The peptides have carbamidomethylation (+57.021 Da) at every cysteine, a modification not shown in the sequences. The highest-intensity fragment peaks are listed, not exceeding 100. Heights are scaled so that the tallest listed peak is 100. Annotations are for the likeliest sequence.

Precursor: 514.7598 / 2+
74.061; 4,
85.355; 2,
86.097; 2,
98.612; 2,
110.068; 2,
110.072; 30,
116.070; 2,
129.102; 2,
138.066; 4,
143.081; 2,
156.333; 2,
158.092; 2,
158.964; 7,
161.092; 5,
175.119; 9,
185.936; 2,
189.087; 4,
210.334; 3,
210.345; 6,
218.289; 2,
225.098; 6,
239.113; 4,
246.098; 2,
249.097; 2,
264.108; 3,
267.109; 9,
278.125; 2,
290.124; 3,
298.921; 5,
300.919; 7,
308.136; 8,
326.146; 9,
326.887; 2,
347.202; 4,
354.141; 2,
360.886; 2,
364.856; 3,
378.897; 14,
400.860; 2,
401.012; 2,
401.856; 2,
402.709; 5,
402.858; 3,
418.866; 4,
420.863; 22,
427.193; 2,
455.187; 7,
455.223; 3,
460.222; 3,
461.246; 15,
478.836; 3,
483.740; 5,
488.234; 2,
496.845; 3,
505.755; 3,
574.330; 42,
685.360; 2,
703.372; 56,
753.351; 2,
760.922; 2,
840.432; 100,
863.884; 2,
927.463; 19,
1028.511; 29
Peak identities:
  840.432 y7
  703.372 y6
  574.330 y5
  110.072 Imm-H
  1028.511 precursor
  927.463 y8
  461.246 y4
  175.119 y1
  267.109 internal HE
  326.146 b3
  308.136 b3-18
  455.187 b4
  225.098 internal SH
  161.092 a2
  239.113 internal HE-28
  74.061 a1
  347.202 y3
  189.087 b2
  505.755 precursor-18^2
  685.360 y6-18
  753.351 b7
  427.193 a4
  354.141 internal SHE
  249.097 internal HE-18
  86.097 Imm-L/I
  158.092 y1-17
Potential peptides:
- TSHELNATR [99%]
Formula: C41H69N15O16
Calculated mass: 1027.5047 Da
Share of listed intensity explained: 73%
Taxon: Nitrososphaera viennensis

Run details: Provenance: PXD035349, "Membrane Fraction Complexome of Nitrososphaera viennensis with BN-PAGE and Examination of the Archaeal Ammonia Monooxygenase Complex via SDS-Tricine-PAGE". organism=Nitrososphaera viennensis EN76. Conditions of this sample: strain: EN76; material: membrane fraction; medium: freshwater medium with ammonium chloride and pyruvate; setting: continuous bioreactor culture; extract: n-dodecyl-beta-D-maltoside solubilised membrane proteins, gel bands. The peptides come from proteins digested with trypsin. Recorded on Q Exactive HF. Fragment m/z values are singly charged equivalents where a charge could be assigned, and as recorded otherwise.